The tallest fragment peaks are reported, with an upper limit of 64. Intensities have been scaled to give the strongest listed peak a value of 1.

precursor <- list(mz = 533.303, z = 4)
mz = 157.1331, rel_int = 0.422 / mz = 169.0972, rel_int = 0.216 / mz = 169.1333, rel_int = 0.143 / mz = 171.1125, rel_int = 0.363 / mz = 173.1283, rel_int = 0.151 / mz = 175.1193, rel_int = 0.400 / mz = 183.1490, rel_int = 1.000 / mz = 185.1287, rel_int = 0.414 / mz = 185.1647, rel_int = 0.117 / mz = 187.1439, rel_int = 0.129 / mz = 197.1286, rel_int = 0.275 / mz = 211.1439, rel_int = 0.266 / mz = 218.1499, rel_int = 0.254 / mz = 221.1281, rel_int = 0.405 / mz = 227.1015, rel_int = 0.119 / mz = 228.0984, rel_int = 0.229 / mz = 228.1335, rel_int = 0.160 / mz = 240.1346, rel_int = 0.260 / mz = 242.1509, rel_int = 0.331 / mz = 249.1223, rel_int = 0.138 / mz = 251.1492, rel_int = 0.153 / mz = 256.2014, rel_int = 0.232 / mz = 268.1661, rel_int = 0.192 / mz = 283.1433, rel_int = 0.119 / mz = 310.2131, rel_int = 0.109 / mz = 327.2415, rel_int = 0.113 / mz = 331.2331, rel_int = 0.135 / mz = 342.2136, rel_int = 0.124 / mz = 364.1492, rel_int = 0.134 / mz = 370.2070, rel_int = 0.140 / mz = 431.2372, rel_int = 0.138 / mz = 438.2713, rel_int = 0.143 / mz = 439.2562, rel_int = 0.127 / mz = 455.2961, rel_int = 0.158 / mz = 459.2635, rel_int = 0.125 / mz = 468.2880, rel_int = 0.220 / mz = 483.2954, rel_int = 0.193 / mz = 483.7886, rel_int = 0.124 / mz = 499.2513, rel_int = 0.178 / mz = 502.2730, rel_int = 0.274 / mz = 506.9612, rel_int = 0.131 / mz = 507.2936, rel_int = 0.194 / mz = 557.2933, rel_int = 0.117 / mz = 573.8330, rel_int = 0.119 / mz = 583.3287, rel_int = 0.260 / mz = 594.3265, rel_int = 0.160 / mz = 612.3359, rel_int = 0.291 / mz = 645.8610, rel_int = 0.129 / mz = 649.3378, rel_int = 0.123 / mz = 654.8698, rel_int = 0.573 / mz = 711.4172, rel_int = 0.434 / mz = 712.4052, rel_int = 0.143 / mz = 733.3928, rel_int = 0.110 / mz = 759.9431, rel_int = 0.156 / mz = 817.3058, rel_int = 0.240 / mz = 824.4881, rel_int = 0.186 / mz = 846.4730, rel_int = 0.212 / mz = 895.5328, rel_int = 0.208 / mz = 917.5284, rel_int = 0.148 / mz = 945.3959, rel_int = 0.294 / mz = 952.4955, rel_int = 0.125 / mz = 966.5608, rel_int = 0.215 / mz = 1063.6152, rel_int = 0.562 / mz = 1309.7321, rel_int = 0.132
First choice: LAGIGAEPIGSTPAALKDHLAK (prob. 99%)
Modified residues: none
Intensity explained: 46%
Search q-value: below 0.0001
From protein: Extra-cytoplasmic solute receptor (bugT, Q1LDN8)
Species: Cupriavidus metallidurans
Observed mass: 2129.183 Da
Matched peaks:
ion	m/z
y2	218.1499
y3	331.2331
y4	468.2880
y5	583.3287
y6	711.4172
y7	824.4881
y8	895.5328
y9	966.5608
y9++	483.7886
y10	1063.6152
y13++	654.8698
y15++	759.9431
y15+++	506.9612
b2	185.1287
b3	242.1509
b6	483.2954
b7	612.3359
y11-H2O++	573.8330
y13-H2O++	645.8610
b7-H2O	594.3265
a2	157.1331
a6	455.2961
GIG internal	228.1335
PAA internal	240.1346
PIG internal	268.1661
y15+++ 13C	507.2936

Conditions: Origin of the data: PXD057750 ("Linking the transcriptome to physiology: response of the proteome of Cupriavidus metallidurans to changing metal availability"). Source organism: Cupriavidus metallidurans CH34. The proteins were cleaved with trypsin. Mass spectrometer: Orbitrap Exploris 480. Fragmentation method: HCD.